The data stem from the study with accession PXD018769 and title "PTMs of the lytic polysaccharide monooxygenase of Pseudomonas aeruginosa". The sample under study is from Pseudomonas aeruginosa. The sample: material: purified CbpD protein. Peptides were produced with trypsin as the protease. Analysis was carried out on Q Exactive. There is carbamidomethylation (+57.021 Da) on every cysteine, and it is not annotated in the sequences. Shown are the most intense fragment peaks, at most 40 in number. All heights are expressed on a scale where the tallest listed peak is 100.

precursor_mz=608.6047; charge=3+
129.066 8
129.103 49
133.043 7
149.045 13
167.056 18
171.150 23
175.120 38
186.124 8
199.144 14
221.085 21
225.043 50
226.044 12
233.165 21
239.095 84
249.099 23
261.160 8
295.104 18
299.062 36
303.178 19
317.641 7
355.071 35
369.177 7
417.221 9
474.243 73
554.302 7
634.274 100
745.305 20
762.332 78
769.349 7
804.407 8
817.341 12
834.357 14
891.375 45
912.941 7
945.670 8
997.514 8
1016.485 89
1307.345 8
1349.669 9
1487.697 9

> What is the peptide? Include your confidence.
IFNADGSEVEQCGNGAR
Conf.: secure

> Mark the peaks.
175.120 = y1 +R, 303.178 = y3 +GA, 417.221 = y4 +N, 474.243 = y5 +G, 634.274 = y6 +C, 317.641 = y6++, 762.332 = y7 +Q, 891.375 = y8 +E, 261.160 = b2 +IF, 834.357 = b8, 745.305 = y7-NH3, 817.341 = b8-NH3, 233.165 = a2, 129.066 = int(GA), 133.043 = immonium C(cam)

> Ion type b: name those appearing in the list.
b2 and b8.

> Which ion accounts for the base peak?
mz=634.274; ion=y6; description=the last 6 residues (CGNGAR), charge 1+

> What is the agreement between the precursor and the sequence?
The error is +1.0 ppm relative to the theoretical m/z of 608.6041.

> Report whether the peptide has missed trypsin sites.
The peptide contains none.